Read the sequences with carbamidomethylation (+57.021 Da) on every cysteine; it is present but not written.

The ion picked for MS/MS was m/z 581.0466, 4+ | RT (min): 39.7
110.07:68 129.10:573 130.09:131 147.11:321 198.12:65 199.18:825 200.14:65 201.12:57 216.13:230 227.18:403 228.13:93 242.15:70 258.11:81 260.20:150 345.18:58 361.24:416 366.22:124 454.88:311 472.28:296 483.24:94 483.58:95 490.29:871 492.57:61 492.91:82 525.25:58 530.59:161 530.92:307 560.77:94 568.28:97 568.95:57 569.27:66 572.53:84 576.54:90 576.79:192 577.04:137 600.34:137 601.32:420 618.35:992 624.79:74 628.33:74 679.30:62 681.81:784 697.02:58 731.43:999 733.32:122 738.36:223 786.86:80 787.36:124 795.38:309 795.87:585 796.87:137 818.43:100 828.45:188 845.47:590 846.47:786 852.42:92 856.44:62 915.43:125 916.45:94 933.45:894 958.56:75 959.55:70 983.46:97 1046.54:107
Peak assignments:
110.07 immonium H
129.10 y1-H2O
130.09 y1-NH3
147.11 y1
198.12 b2-H2O
200.14 int(NL-CO)
216.13 b2
228.13 int(NL)
242.15 int(LQ)
258.11 int(EQ)
260.20 y2
345.18 b3
361.24 y3
366.22 y6^2
454.88 b11^3
472.28 y4-H2O
490.29 y4
492.57 b12^3
492.91 b12^3 M+1
530.59 b13^3
530.92 b13^3 M+1
560.77 b9^2
568.28 b14^3
576.54 precursor-NH3^4
576.79 precursor-NH3^4 M+1
577.04 precursor-NH3^4 M+2
600.34 y5-H2O
601.32 y5-NH3
618.35 y5
624.79 b10^2
681.81 b11^2
731.43 y6
733.32 b6
738.36 b12^2
786.86 b13-NH3^2
787.36 b13-NH3^2 M+1
795.38 b13^2
795.87 b13^2 M+1
828.45 y7-NH3
845.47 y7
958.56 y8
983.46 b8
Top hit: SKEQMELHHQNLNLQETLK selected as M+1 (prob. 0.80); else SKEQMELHHQNLN(+0.98)LQETLK (prob. 0.10)
Species: Homo sapiens; Measured neutral mass: 2320.157 Da (M+1 peak)

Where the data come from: The sample analysed here came from Homo sapiens. Protease: trypsin. Fragmented using HCD.